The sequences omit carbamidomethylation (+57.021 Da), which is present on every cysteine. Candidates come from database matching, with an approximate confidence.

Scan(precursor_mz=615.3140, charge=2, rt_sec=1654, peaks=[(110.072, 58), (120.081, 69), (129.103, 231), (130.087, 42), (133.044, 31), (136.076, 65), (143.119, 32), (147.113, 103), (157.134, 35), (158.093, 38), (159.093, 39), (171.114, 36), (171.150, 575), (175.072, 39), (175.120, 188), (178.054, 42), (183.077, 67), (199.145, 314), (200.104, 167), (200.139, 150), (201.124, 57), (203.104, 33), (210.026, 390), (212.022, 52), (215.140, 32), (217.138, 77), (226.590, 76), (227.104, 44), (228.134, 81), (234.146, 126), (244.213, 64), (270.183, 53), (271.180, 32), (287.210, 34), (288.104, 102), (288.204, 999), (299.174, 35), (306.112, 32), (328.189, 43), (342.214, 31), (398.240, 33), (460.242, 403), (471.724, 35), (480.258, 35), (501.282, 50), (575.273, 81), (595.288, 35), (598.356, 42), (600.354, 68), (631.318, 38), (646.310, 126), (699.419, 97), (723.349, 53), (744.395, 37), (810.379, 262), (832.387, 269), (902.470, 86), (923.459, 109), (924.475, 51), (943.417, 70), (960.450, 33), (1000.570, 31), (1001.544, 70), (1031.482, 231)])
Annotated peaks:
| m/z | ion |
|---|---|
| 171.150 | a2 |
| 460.242 | y4 |
| 199.145 | b2 |
| 832.387 | y7 |
| 129.103 | y1-H2O |
| 1031.482 | y9 |
| 234.146 | y2 |
| 646.310 | y6 |
| 147.113 | y1 |
| 575.273 | y5 |
| 943.417 | y8-NH3 |
| 270.183 | b3 |
| 130.087 | y1-NH3 |
| 159.093 | imm W |
| 471.724 | y8-H2O(2+) |
| 299.174 | int. VAQ |
| 398.240 | b4 |
| 960.450 | y8 |
Best match: VVAQWADPESK (high)
Modifications: none | Calculated mass: 1228.6088 Da | Share of listed intensity explained: 40% | Cleavages seen: 8 of 10 | Neutral mass: 1228.613 Da

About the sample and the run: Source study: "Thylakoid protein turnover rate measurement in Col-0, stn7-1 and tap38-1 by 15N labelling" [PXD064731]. The sample was prepared from Arabidopsis thaliana. Thylakoid proteins reduced (TCEP), alkylated (iodoacetamide), trypsin in-solution digest, C18 desalting; nano-LC (Ultimate 3000, PepMap C18) on Orbitrap Exploris 240 with a long acetonitrile gradient; 15N metabolic labelling for turnover. Experimental condition: strain: Col-0; genotype: wild type; treatment: 15N metabolic labelling. The sample was digested using trypsin. Instrument: Orbitrap Exploris 240; fragmentation: HCD.